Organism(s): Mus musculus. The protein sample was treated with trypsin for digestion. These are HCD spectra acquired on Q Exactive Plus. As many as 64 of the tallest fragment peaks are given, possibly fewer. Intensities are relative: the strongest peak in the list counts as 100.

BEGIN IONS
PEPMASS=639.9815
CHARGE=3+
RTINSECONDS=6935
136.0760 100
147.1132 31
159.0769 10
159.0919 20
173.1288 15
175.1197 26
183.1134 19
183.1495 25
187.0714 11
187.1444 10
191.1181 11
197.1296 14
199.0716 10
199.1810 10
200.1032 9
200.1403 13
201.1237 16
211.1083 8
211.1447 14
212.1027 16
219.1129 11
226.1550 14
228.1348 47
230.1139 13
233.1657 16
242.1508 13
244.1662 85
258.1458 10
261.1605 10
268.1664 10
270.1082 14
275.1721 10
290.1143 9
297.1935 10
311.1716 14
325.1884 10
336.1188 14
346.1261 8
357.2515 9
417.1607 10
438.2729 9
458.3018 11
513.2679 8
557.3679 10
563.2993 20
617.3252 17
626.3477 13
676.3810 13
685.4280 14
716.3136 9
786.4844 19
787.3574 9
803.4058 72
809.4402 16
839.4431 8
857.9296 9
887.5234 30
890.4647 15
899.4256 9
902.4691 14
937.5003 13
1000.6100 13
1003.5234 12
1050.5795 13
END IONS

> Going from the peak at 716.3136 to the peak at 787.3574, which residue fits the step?
Subtraction gives 71.0438, which matches the residue mass of alanine (A) (71.0371).

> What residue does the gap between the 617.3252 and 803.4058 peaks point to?
A gap of 186.0806 fits tryptophan (W), residue mass 186.0793.

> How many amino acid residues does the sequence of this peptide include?
A total of 17 residues.

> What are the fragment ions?
147.1132,y1
159.0769,b2
159.0919,Imm-W
258.1458,y2-NH3
270.1082,b3-H2O
275.1721,y2
346.1261,int. SEE
417.1607,b4
617.3252,y5
716.3136,b7
787.3574,b8
803.4058,y6
902.4691,y7
1003.5234,y8

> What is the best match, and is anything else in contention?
{"ASEELGEAQTVWDNLQK": "99%"}